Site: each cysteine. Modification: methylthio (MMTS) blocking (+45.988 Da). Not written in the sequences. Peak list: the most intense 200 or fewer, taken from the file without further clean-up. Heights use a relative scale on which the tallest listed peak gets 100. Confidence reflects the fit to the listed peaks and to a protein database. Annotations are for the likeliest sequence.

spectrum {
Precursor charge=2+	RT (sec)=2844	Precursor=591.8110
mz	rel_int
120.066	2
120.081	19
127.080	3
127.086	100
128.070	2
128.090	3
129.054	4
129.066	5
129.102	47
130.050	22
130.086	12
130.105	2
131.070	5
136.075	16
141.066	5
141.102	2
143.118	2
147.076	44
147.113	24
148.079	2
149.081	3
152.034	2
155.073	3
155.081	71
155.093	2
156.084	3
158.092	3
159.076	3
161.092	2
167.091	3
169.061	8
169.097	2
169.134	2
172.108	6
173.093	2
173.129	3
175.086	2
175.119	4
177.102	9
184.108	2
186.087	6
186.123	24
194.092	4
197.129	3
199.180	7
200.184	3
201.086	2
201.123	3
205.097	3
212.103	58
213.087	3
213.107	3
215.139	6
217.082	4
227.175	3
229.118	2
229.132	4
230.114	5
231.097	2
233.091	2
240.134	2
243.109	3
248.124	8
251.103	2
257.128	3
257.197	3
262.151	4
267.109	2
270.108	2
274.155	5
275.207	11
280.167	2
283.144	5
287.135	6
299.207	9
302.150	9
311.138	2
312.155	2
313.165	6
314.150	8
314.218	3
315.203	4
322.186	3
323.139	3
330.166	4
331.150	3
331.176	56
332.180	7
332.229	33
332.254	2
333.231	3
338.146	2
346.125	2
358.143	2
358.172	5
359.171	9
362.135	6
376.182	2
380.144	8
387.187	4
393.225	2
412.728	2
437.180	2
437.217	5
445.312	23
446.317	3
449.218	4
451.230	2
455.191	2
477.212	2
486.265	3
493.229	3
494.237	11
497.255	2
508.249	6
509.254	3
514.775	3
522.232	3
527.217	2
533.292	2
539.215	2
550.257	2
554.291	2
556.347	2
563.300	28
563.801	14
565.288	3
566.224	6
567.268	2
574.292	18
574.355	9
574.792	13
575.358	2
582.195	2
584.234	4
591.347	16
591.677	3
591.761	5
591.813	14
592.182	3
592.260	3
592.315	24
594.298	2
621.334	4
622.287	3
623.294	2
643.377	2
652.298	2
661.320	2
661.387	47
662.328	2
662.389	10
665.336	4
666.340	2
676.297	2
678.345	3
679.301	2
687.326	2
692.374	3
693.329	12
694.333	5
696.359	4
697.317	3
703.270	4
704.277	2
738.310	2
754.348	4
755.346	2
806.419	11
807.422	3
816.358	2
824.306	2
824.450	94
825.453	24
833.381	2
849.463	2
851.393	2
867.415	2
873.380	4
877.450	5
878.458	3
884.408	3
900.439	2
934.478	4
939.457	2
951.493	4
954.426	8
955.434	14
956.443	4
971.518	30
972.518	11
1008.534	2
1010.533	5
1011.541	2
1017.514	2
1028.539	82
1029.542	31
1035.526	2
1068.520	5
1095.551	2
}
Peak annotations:
- y1, 147.113
- y2, 275.207
- y3, 332.229
- y4, 445.312
- y5, 574.355
- y6, 661.387
- y7, 824.450
- y7^2+, 412.728
- y8, 971.518
- y8^2+, 486.265
- y9, 1028.539
- y9^2+, 514.775
- y10^2+, 563.300
- b2, 155.081
- b3, 212.103
- b4, 359.171
- b5, 522.232
- b7, 738.310
- b8, 851.393
- y1-H2O, 129.102
- y1-NH3, 130.086
- y2-H2O, 257.197
- y3-H2O, 314.218
- y3-NH3, 315.203
- y5-H2O, 556.347
- y6-H2O, 643.377
- y9-H2O, 1010.533
- y10-H2O^2+, 554.291
- b3-H2O, 194.092
- b8-H2O, 833.381
- a2, 127.086
- a3, 184.108
- a4, 331.176
- a5, 494.237
- p^2+, 591.813
- int(GF-CO), 177.102
- int(GK), 186.123
- int(GF), 205.097
- int(SE), 217.082
- int(YS-H2O), 233.091
- int(YS), 251.103
- int(FY-CO), 283.144
- int(IGK), 299.207
- int(PGF), 302.150
- int(FY), 311.138
- int(SEI-H2O), 312.155
- int(SEI), 330.166
- int(YSE-H2O), 362.135
- int(YSE), 380.144
- int(SEIG), 387.187
- int(GFYS), 455.191
- int(YSEI), 493.229
- int(FYSE), 527.217
- F immonium, 120.081
- Y immonium, 136.075
- a2 13C, 128.090
- y1-H2O 13C, 130.105
- b2 13C, 156.084
- b3 13C, 213.107
- a4 13C, 332.180
- y3 13C, 333.231
- y4 13C, 446.317
- y10^2+ 13C, 563.801
- y5 13C, 575.358
- y6 13C, 662.389
- y7 13C, 825.453
- y8 13C, 972.518
- y9-H2O 13C, 1011.541
- y9 13C, 1029.542
First choice: GPGFYSEIGKK, confident, 99%
Modified residues: none
Theoretical neutral mass: 1181.6081 Da
Matched intensity: 65%
Bonds covered: 10 of 10
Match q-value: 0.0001
Residues the ladder does not order: none

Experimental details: The biological material was derived from Marchantia polymorpha. Digestion was done with trypsin. The fragmentation method was HCD, and the measurements were made on Orbitrap Exploris 480.